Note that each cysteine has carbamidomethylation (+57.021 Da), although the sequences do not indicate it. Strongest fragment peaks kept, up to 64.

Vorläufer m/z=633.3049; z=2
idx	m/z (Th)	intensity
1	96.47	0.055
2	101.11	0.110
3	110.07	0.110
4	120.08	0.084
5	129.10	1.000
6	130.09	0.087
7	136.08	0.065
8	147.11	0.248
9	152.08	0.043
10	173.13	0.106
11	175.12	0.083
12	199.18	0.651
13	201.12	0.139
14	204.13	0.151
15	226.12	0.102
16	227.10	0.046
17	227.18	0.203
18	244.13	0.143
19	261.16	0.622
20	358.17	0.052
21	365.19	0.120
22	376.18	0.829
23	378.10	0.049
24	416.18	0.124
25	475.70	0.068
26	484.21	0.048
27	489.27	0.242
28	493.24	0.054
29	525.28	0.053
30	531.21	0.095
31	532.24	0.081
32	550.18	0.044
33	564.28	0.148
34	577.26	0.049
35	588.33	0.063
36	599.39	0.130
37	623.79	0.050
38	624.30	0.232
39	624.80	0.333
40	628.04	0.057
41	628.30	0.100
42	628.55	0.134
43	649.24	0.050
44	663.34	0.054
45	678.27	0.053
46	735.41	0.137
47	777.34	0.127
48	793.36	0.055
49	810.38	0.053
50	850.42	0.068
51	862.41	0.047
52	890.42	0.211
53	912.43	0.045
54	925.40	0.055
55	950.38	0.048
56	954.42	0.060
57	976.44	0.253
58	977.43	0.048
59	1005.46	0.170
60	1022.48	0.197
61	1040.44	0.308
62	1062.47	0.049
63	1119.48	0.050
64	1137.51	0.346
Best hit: KDGDDFVIN[Deamidated]GGK, probability 0.99
PTMs: deamidation on N9 | Elemental formula: C54H84N14O21 | Monoisotopic mass: 1264.5935 Da | Share of listed intensity explained: 61% | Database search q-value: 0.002 | Measured neutral mass: 1264.595 Da
Annotated peaks: 101.11 [a1] | 120.08 [imm F] | 129.10 [y1-H2O] | 130.09 [y1-NH3] | 147.11 [y1] | 204.13 [y2] | 226.12 [b2-H2O] | 227.10 [b2-NH3] | 244.13 [b2] | 261.16 [y3] | 358.17 [y4-H2O] | 376.18 [y4] | 416.18 [b4] | 489.27 [y5] | 531.21 [b5] | 588.33 [y6] | 624.30 [precursor-H2O++] | 624.80 [precursor-NH3++] | 678.27 [b6] | 735.41 [y7] | 777.34 [b7] | 850.42 [y8] | 890.42 [b8] | 1005.46 [b9] | 1022.48 [y10] | 1062.47 [b10] | 1137.51 [y11]

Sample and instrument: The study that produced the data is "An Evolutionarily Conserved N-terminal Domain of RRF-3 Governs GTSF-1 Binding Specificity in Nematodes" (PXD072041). Species in the dataset: Caenorhabditis briggsae and Pristionchus pacificus. Sample conditions: material: whole animals (gravid adults); genotype: wild type; treatment: IgG control (rabbit IgG); time: adult; extract: immunoprecipitation. Protease: trypsin. Fragment spectra were generated by HCD and measured on Q Exactive Plus.